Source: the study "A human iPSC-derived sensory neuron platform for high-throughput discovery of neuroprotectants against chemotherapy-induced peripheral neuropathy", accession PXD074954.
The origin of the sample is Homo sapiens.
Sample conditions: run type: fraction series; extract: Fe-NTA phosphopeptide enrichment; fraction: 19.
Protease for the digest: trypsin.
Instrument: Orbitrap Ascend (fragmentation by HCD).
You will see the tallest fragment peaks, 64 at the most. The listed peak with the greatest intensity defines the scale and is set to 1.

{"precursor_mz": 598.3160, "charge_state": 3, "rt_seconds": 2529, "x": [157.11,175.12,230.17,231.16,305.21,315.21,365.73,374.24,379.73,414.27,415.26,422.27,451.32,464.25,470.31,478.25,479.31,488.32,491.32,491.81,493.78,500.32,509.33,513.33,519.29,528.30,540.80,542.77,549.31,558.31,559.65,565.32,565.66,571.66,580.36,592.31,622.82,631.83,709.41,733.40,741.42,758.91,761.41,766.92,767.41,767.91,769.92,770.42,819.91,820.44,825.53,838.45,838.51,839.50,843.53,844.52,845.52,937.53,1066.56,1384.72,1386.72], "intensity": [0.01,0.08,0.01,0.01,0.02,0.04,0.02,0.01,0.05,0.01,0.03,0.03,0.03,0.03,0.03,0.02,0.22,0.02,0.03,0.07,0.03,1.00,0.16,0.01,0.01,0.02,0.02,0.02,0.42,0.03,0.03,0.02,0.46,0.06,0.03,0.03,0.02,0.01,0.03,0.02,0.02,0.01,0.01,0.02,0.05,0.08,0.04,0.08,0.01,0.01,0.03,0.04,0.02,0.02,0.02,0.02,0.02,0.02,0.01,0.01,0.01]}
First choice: (tmtpro)-RVS(ph)EVEEEK(tmtpro) [99%]
Precursor mass error: -0.2 ppm; Protein: U4/U6.U5 tri-snRNP-associated protein 1 (SART1, O43290); Position in protein: 446-454; Measured neutral mass: 1791.926 Da
Explained peaks: 231.16 b1++; 305.21 whole tag; 315.21 b3-H3PO4++; 379.73 b4-H3PO4++; 451.32 y1; 478.25 b5++; 493.78 b6-H3PO4++; 542.77 b6++; 558.31 b7-H3PO4++; 565.66 prec-H3PO4+++; 580.36 y2; 592.31 prec-H2O+++; 622.82 b8-H3PO4++; 709.41 y3; 820.44 y4-H2O; 838.45 y4; 1066.56 y6